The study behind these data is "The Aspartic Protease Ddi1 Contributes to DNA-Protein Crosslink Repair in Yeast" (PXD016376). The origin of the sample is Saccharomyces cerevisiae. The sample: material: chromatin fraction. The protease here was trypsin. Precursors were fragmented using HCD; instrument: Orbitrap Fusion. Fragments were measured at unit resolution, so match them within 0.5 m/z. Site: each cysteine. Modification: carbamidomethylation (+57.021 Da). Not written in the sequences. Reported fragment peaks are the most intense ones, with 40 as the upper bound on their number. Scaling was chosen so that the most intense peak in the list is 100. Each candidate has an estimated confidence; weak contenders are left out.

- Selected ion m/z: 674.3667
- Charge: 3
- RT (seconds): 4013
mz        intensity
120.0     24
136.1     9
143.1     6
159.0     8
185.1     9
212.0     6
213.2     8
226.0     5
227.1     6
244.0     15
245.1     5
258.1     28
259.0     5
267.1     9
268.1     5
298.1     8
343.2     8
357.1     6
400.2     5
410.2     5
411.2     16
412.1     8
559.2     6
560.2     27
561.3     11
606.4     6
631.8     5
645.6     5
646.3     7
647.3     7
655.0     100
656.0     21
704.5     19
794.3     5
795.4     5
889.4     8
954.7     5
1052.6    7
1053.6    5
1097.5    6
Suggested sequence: SGLLGWVPNSDTFHVLIR(+10)
ID confidence: 99%
Mods: a heavy SILAC label on R18; Formula: C87[13C]6H143N21[15N]4O25; Monoisotopic mass: 2020.0770 Da; Error: +0.6 ppm; Share of listed intensity explained: 54%; Cleavages seen: 9 of 17; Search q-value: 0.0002; Precursor neutral mass: 2020.078 Da; Order not shown by the fragments: S1-L3, L4-W6, S10-F13, H14-V15
Fragment assignments:
imm F	120.0
imm W	159.0
y1	185.1
b3	258.1
y2	298.1
a4	343.2
a5	400.2
b5-H2O	410.2
y3	411.2
y10(2+)	606.4
y5	647.3
y11(2+)	655.0
y12(2+)	704.5
y9	1097.5